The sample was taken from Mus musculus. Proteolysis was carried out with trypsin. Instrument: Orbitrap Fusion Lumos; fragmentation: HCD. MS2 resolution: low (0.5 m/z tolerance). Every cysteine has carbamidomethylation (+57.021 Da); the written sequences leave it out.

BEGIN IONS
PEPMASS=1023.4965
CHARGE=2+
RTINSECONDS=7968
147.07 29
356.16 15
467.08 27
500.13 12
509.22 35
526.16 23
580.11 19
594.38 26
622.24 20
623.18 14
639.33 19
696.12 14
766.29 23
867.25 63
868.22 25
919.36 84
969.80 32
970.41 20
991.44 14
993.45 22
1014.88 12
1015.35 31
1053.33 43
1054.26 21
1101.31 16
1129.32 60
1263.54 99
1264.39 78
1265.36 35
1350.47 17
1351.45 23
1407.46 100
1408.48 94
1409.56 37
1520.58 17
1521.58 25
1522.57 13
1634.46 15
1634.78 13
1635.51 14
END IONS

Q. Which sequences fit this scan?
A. IGIQNLGSPLWGDDICCK
ID confidence: confident, 99%

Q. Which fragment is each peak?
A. y12 = 1407.46, y10 = 1263.54, y12 isotope = 1408.48, y10 isotope = 1264.39, y7 = 867.25, y8 = 1053.33, b5-NH3 = 509.22, prec-NH3 2+ = 1015.35, y1 = 147.07, y3 = 467.08, y7 isotope = 868.22, b5 = 526.16, b8-NH3 = 766.29, b10 = 993.45, y8 isotope = 1054.26, b6-NH3 = 622.24, y4 = 580.11, b6 = 639.33, y13 = 1520.58, y11 = 1350.47, y14 = 1634.46

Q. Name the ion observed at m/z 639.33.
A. The peak at m/z 639.33 is the ion b6, which here means the first 6 residues (IGIQNL), charge 1+.

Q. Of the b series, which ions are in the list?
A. b5, b6 and b10.

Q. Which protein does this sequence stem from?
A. Elongator complex protein 4 (Elp4, Q9ER73), residues 253 to 270.